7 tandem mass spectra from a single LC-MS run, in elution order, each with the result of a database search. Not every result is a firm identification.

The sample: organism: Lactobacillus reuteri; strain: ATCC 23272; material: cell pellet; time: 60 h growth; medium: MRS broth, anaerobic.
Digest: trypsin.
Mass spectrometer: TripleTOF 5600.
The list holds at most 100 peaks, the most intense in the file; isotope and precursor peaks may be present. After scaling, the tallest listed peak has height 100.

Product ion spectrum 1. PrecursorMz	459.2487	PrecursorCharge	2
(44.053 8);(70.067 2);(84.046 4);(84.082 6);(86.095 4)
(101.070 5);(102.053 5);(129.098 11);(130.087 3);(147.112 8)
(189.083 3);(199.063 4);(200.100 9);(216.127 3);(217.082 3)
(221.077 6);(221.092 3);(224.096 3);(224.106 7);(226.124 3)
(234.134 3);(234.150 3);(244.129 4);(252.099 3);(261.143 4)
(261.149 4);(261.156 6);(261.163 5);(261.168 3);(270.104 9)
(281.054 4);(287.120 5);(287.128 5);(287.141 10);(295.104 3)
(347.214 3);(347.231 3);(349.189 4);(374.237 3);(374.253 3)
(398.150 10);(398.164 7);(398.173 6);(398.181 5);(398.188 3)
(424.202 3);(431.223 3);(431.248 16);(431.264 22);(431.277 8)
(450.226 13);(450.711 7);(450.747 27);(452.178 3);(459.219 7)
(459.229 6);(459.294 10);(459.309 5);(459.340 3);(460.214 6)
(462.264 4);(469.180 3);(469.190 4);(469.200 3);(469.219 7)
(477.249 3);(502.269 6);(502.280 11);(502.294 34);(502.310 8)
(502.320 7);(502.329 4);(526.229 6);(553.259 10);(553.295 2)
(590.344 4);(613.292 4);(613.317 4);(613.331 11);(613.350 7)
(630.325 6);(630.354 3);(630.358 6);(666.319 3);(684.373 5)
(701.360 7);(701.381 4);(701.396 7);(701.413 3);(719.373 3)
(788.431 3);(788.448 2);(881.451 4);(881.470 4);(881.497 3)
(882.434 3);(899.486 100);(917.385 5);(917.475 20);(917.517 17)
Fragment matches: 70.07 Imm-P; 84.05 Imm-E-H2O; 84.08 Imm-K-NH3; 86.10 Imm-L/I; 102.05 a1; 130.09 y1-NH3; 147.11 y1; 216.13 y2-H2O; 234.15 y2; 347.23 y3; 450.75 p-NH3++; 462.26 y4; 553.26 b5-H2O; 590.34 y5; 666.32 b6-H2O; 684.37 b6; 788.45 y7
Candidate sequences:
1. EPTKDISK 90%
Molecular formula: C39H68N10O15; Share of listed intensity explained: 14%; Order not shown by the fragments: P2-T3

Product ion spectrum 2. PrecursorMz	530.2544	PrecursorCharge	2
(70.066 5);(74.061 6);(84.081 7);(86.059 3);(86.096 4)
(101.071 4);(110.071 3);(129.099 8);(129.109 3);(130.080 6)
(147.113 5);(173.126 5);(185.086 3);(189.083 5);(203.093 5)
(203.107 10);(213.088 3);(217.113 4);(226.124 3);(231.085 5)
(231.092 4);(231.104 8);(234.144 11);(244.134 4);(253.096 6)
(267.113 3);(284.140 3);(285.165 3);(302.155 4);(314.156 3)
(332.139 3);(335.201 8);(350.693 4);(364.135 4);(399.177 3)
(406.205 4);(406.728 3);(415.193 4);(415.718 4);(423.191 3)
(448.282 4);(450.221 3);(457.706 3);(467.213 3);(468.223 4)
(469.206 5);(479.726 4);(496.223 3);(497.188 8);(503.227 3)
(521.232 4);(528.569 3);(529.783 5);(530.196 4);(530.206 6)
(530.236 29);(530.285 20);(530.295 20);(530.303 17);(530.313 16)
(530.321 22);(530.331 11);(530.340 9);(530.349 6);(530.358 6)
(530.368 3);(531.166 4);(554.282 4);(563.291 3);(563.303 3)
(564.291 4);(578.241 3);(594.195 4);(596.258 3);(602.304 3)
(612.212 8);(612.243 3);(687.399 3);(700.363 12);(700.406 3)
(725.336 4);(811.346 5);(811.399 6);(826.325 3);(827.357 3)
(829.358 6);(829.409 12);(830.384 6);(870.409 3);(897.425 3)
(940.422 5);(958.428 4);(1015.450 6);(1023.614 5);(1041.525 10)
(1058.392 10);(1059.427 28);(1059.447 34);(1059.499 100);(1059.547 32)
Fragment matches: 74.06 a1; 84.08 Imm-K-NH3; 86.10 Imm-L/I; 110.07 Imm-H; 129.10 y1-H2O; 147.11 y1; 203.11 a2; 213.09 b2-H2O; 217.11 y2-NH3; 231.09 b2; 234.14 y2; 332.14 a3; 335.20 y3; 350.69 y6++; 406.21 y7-H2O++; 415.19 y7++; 448.28 y4; 469.21 a4; 479.73 y8++; 497.19 b4; 521.23 p-H2O++; 563.30 y5; 594.20 b5-H2O; 612.21 b5; 700.36 y6; 725.34 b6; 811.40 y7-H2O; 826.33 b7; 829.41 y7; 940.42 y8-H2O; 958.43 y8; 1059.50 p
Candidate sequences:
1. TEEHDLTSK 99%
Molecular formula: C43H70N12O19; Share of listed intensity explained: 36%; Order not shown by the fragments: none

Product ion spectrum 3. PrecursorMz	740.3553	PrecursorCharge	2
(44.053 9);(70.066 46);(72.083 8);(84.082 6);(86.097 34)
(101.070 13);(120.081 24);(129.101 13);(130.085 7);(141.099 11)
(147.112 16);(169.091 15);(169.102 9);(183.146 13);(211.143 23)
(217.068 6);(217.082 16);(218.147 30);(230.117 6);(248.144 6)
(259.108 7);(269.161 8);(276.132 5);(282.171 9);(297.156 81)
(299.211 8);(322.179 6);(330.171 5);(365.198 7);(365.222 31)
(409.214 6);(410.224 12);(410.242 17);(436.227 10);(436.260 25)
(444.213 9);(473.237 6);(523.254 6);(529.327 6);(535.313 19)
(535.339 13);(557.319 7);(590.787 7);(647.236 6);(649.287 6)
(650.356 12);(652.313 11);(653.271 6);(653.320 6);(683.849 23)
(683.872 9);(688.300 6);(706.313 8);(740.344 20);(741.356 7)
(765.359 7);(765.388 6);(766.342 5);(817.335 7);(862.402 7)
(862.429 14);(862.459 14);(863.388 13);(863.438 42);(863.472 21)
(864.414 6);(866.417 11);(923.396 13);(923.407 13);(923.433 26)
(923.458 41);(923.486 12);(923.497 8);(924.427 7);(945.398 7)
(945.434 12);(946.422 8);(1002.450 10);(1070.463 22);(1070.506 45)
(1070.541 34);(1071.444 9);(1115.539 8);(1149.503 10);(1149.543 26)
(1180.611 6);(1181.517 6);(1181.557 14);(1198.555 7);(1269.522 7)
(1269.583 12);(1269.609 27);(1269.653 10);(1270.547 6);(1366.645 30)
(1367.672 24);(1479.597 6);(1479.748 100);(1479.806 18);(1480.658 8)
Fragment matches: 70.07 Imm-P; 72.08 Imm-V; 84.08 Imm-K-NH3; 86.10 Imm-L/I; 101.07 Imm-Q; 120.08 Imm-F; 129.10 y1-H2O; 130.09 y1-NH3; 147.11 y1; 183.15 a2; 211.14 b2; 218.15 y2; 282.17 b3; 297.16 internal PAQ; 365.22 y3; 410.24 b4; 436.26 y4; 535.31 y5; 557.32 b5; 590.79 y11-H2O++; 650.36 y6; 683.85 y13++; 765.39 y7; 866.42 y8; 923.46 y9; 945.43 b9; 946.42 b9 isotope; 1070.51 y10; 1115.54 b11; 1180.61 y11-H2O; 1181.56 y11-NH3; 1198.56 y11; 1269.61 y12; 1366.65 y13; 1479.75 p
Candidate sequences:
1. IPAQFGTDDVAFAK 99%
Molecular formula: C68H102N16O21; Share of listed intensity explained: 53%; Order not shown by the fragments: none

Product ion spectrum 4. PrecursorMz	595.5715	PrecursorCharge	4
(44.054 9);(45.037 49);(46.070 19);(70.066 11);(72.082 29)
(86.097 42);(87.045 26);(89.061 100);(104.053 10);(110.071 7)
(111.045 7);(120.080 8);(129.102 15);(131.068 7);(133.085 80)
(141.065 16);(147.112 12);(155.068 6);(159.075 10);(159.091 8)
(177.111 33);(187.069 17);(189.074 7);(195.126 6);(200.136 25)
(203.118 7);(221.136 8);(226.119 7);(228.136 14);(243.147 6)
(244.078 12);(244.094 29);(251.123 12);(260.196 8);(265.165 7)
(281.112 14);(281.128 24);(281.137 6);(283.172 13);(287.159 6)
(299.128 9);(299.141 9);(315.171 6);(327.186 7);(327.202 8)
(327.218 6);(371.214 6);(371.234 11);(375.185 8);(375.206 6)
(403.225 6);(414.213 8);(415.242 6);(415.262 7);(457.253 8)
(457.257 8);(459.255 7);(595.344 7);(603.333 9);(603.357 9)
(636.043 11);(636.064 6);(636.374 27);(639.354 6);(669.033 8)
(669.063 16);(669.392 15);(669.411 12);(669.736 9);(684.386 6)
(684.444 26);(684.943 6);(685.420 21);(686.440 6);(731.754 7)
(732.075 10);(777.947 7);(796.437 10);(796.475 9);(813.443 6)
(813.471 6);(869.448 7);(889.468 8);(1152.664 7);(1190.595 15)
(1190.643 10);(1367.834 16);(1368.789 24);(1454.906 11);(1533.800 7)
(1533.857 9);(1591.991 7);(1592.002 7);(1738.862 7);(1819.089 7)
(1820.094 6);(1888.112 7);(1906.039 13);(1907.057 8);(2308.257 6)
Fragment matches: 70.07 Imm-P; 72.08 Imm-V; 86.10 Imm-L/I; 104.05 Imm-M; 110.07 Imm-H; 129.10 y1-H2O; 147.11 y1; 159.08 a2; 187.07 b2; 228.14 internal GAV; 244.09 b3; 260.20 y2; 315.17 internal VSGA; 636.04 y19+++; 669.06 y20+++; 669.39 y20+++ isotope; 669.74 y20+++ 2nd isotope; 684.44 y13++; 684.94 y13++ isotope; 731.75 y22+++; 796.48 y15++; 1367.83 y13; 1454.91 y14; 1591.99 y15; 1819.09 y18; 1820.09 y18 isotope; 1888.11 y19-H2O; 1906.04 y19; 1907.06 y19 isotope; 2308.26 y23
Candidate sequences:
1. ADGMVSGAVHSTGATVRPALQIIK 90%
Molecular formula: C102H175N31O32S; Share of listed intensity explained: 30%; Order not shown by the fragments: G7-V9, T12-I22

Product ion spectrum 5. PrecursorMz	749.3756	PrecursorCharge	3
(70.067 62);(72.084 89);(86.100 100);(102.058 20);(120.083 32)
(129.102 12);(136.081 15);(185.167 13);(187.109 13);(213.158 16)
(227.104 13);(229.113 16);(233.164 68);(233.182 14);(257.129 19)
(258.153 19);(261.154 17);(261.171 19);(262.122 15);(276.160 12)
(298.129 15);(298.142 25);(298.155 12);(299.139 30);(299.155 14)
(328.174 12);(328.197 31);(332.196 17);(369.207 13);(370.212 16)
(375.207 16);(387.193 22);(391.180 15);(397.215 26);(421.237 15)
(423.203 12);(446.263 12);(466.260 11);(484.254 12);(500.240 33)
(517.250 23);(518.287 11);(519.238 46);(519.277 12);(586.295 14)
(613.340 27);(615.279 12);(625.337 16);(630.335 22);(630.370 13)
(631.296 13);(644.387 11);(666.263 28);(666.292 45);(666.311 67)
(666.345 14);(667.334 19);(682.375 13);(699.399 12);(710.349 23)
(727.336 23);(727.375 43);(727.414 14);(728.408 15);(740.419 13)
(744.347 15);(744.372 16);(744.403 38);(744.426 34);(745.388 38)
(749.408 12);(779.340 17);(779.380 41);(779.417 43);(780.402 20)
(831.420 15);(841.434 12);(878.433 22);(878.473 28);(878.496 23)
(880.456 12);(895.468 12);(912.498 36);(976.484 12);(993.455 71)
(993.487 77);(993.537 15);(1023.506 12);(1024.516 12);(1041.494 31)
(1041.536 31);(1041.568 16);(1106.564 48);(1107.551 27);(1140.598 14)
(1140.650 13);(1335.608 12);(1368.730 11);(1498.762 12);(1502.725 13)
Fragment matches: 70.07 Imm-P; 72.08 Imm-V; 120.08 Imm-F; 129.10 y1-H2O; 185.17 internal VL-CO; 213.16 internal VL; 233.16 a2; 257.13 internal ANA; 258.15 y2-H2O; 261.15 b2; 262.12 internal FN; 276.16 y2; 298.14 internal PAE; 332.20 b3; 370.21 internal IANA; 375.21 internal IFN; 387.19 y3-H2O; 500.24 b5-NH3; 519.24 y4; 613.34 b6-NH3; 630.37 b6; 666.31 y5; 727.38 b7-NH3; 744.40 b7; 779.38 y6; 841.43 b8; 878.47 y7; 895.47 b9-NH3; 912.50 b9; 976.48 y8-NH3; 993.49 y8; 993.54 y18++; 1023.51 b10-H2O; 1024.52 b10-H2O isotope; 1041.54 b10; 1106.56 y9; 1107.55 y9 isotope; 1140.60 b11; 1368.73 b13; 1502.73 y13
Candidate sequences:
1. FIANALNPAEVLDVIFNEEK 99%
Molecular formula: C103H160N24O32; Share of listed intensity explained: 48%; Order not shown by the fragments: F1-I2, N4-L6, N17-E18, E19-K20

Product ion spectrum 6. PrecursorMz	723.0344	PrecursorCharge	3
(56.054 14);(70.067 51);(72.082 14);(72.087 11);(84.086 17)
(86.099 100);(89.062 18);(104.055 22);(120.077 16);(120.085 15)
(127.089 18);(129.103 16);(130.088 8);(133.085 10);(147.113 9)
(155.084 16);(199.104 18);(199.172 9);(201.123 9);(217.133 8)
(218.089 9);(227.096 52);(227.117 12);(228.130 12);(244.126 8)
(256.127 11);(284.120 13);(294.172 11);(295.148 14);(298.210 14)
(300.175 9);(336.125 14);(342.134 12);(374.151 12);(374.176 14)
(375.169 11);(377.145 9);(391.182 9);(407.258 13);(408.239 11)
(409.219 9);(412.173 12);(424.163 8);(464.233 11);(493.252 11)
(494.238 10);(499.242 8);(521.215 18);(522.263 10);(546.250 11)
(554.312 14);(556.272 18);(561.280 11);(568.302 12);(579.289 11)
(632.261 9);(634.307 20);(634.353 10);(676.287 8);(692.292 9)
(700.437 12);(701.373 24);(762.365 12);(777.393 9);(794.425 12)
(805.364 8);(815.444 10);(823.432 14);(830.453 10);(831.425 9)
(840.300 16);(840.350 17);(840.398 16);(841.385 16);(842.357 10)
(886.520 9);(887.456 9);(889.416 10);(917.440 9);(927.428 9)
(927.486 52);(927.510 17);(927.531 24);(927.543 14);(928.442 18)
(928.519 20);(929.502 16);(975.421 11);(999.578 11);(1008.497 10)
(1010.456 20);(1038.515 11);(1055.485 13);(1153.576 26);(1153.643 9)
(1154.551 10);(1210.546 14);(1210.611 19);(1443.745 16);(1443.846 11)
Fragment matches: 70.07 Imm-P; 72.08 Imm-V; 86.10 Imm-L/I; 129.10 y1-H2O; 130.09 y1-NH3; 147.11 y1; 201.12 b2; 294.17 y5++; 408.24 y7++; 700.44 y6; 815.44 y7; 886.52 y8; 999.58 y9; 1055.49 b10
Candidate sequences:
1. LSVGIEDPEDIIADLQQALK 90%
Molecular formula: C95H159N23O34; Share of listed intensity explained: 19%; Order not shown by the fragments: L1-S2, V3-D10, Q16-L19

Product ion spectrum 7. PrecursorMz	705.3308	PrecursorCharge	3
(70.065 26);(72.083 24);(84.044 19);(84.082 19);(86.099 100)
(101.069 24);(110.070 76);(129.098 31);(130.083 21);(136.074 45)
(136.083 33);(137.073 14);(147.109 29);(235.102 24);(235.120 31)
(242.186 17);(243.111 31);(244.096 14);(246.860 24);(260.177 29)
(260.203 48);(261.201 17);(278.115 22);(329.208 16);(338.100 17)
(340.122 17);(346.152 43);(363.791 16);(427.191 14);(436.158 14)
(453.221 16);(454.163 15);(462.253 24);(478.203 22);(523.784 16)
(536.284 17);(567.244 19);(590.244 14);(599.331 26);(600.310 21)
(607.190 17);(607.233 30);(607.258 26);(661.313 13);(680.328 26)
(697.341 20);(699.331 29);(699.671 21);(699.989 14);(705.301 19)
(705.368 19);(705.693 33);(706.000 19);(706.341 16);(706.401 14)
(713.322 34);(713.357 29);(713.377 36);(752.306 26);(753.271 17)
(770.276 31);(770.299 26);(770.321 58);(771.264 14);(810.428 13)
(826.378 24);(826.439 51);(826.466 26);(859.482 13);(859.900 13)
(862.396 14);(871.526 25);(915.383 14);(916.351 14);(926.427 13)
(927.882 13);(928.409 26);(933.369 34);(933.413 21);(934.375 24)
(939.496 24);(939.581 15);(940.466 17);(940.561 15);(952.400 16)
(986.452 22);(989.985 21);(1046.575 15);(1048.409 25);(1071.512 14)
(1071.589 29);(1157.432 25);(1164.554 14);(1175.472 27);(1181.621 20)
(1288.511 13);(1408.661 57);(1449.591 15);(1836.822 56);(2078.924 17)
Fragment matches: 70.07 Imm-P; 84.04 Imm-E-H2O; 84.08 Imm-K-NH3; 86.10 Imm-L/I; 101.07 Imm-Q; 110.07 Imm-H; 129.10 y1-H2O; 130.08 y1-NH3; 136.07 Imm-Y; 147.11 y1; 235.12 b2; 242.19 y2-H2O; 243.11 internal NQ; 244.10 internal EN; 260.20 y2; 278.12 internal YN; 340.12 internal HSD; 346.15 b3-H2O; 454.16 internal NHSD; 462.25 y4; 478.20 b4; 590.24 b5-NH3; 599.33 y5; 607.26 b5; 699.33 p-H2O+++; 699.67 p-H2O+++ isotope; 713.36 y6; 752.31 b6-H2O; 753.27 b6-NH3; 770.32 b6; 826.44 y7; 915.38 b7-H2O; 916.35 b7-NH3; 927.88 b15++; 933.37 b7; 934.38 b7 isotope; 939.50 y8; 940.47 y15++; 1157.43 b9-H2O; 1164.55 y10-NH3; 1175.47 b9; 1181.62 y10; 1288.51 b10; 1836.82 b15-H2O
Candidate sequences:
1. HPENEYYNQLINHSDLK 40%
2. HPENEYYNQLINHSDIK 40%
3. HPENEYYNQLLNHSDLK 20%